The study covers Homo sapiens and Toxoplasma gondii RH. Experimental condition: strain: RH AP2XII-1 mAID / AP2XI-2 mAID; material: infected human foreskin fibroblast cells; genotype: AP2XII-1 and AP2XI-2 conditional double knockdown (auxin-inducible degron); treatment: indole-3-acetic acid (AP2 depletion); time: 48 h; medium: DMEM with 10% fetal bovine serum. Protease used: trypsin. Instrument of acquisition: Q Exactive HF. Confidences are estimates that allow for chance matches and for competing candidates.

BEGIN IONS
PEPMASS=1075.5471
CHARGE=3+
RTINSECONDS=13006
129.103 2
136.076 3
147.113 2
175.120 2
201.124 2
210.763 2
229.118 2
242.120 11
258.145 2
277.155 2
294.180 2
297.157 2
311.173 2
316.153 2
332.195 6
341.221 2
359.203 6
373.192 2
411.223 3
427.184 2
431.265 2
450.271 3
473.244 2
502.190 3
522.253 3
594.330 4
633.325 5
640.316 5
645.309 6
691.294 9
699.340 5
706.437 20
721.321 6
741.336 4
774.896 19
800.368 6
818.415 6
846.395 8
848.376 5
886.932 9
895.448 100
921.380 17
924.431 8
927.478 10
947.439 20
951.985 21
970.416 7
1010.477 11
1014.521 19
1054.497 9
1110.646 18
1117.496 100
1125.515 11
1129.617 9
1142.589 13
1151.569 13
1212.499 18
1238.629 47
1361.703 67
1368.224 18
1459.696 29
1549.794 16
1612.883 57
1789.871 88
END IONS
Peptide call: LVQNFESEVLYIPGSPNVSHSYVAYVGQK [very strong]
PTMs: none | Formula: C148H222N36O45 | Monoisotopic mass: 3223.6190 Da | Error: +0.2 ppm | Bonds covered: 14 of 28 | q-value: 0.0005 | Protein match: Cysteine repeat modular protein B (TGRH88_015880, A0A7J6KC99) | Position in protein: 4885-4913 | Taxon: Toxoplasma gondii | Stretches of unproven order: L1-Q3, N4-S7, V9-Y11, P13-S15, P16-V18, Y22-A24, G27-Q28
Marked peaks:
m/z 147.113: y1
m/z 332.195: y3
m/z 431.265: y4
m/z 594.330: y5
m/z 927.478: y8
m/z 1014.521: y9
m/z 1151.569: y10
m/z 1238.629: y11
m/z 774.896: y14 2+
m/z 1789.871: y17
m/z 895.448: y17 2+
m/z 951.985: y18 2+
m/z 341.221: b3
m/z 818.415: b7
m/z 947.439: b8
m/z 129.103: y1-H2O
m/z 258.145: y2-NH3
m/z 886.932: y17-NH3 2+
m/z 1142.589: b10-NH3
m/z 201.124: int. EV-CO
m/z 229.118: int. EV
m/z 277.155: int. LY
m/z 311.173: int. PNV
m/z 316.153: int. SEV
m/z 136.076: Imm-Y